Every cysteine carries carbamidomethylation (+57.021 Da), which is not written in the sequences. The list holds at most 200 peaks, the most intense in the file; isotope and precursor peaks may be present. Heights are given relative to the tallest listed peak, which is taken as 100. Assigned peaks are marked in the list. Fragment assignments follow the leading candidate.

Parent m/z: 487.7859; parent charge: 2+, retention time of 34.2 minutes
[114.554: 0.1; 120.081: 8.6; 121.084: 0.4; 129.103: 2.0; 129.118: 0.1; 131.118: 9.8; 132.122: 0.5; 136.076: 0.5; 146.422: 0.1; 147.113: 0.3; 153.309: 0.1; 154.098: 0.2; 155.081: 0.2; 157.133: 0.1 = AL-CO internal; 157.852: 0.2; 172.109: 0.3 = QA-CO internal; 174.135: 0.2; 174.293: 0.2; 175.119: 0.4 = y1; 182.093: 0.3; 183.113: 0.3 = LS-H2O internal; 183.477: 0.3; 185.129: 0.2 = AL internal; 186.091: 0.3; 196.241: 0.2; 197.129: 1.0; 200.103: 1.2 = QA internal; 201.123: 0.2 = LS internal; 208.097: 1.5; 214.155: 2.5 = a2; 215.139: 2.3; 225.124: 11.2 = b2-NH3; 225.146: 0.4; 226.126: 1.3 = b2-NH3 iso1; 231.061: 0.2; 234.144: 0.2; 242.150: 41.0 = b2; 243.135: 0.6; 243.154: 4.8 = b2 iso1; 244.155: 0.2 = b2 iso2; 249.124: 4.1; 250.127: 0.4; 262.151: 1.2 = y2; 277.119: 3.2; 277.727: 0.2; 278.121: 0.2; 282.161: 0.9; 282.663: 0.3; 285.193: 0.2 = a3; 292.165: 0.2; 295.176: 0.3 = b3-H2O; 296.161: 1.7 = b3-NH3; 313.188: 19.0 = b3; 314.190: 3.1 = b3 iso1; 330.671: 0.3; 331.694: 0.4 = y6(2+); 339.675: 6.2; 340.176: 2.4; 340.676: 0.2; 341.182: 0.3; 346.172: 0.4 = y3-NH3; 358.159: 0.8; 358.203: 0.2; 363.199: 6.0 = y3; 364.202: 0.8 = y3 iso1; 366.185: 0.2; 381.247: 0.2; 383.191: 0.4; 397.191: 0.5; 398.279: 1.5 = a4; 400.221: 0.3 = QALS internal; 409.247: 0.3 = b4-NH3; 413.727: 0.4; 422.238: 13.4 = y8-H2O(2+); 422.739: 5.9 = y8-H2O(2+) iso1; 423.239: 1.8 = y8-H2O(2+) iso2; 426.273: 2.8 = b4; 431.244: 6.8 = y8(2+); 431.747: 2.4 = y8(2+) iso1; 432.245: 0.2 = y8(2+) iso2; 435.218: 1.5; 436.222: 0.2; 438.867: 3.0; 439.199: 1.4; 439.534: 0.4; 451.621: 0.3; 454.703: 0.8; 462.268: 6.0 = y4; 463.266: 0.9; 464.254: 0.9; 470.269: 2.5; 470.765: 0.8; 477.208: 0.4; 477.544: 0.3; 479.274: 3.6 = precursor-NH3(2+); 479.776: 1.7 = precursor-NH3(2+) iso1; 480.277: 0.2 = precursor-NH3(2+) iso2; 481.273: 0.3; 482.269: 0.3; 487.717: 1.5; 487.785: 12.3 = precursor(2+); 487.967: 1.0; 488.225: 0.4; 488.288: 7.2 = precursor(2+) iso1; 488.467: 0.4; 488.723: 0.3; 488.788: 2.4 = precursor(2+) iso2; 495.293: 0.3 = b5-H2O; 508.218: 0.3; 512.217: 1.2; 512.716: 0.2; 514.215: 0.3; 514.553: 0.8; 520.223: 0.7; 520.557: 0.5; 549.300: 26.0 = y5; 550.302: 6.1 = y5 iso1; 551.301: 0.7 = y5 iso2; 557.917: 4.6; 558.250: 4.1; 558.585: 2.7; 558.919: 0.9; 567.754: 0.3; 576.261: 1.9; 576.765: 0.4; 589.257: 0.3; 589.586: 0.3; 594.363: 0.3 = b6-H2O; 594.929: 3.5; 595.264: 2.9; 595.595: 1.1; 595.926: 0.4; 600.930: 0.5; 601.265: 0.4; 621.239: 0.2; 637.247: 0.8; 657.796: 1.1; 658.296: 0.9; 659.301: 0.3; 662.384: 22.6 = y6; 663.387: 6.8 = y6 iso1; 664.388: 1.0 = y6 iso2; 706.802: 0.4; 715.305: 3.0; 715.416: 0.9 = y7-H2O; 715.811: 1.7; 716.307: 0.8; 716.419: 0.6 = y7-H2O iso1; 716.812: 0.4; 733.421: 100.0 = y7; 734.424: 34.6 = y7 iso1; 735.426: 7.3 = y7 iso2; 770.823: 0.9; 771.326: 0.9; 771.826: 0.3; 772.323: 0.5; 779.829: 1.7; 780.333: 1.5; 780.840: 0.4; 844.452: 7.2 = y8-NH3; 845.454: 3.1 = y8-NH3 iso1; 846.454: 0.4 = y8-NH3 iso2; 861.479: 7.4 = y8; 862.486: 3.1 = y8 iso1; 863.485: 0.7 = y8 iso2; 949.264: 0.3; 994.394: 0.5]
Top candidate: IQALSVTSR (confident)
Chemical formula: C41H75N13O14; Monoisotopic mass: 973.5556 Da; Mass error: +1.6 ppm; Explained intensity: 78%; Backbone bonds with an ion: 8 of 8; Observed mass: 973.557 Da; Residues whose order the peaks leave open: none

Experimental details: The biological source of the sample is Homo sapiens. For these spectra the fragmentation method was HCD.